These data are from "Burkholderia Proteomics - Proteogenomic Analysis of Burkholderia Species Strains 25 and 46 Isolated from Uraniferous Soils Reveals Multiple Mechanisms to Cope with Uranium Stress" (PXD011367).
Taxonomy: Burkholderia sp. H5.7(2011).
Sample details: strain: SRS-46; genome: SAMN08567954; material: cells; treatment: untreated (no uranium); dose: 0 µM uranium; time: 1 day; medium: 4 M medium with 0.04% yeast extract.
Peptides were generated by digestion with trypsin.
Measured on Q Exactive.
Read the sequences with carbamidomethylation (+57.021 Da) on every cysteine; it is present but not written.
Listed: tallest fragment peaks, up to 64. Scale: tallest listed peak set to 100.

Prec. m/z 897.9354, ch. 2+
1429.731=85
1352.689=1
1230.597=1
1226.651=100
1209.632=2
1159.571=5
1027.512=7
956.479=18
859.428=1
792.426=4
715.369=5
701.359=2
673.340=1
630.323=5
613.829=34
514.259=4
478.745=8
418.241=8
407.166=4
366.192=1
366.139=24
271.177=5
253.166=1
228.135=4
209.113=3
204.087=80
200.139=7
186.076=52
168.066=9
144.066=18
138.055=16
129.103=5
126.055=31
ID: AKAPASAPDATAR with O-linked sugar of composition HexNAc2Hex1 (+568.212 Da); the site is not settled, 90%
Observed mass: 1793.856 Da
Assignments: 138.055 (ox HexNAc fragment) | 144.066 (ox HexNAc fragment) | 168.066 (ox HexNAc-2H2O) | 186.076 (ox HexNAc-H2O) | 200.139 (b2) | 204.087 (ox HexNAc) | 253.166 (b3-H2O) | 271.177 (b3) | 366.139 (ox HexHexNAc) | 418.241 (y4) | 478.745 (y10^2) | 514.259 (y11^2) | 613.829 (Y0^2) | 630.323 (y6) | 701.359 (y7) | 715.369 (Y1^2) | 859.428 (y9) | 956.479 (y10) | 1027.512 (y11) | 1226.651 (Y0) | 1429.731 (Y1)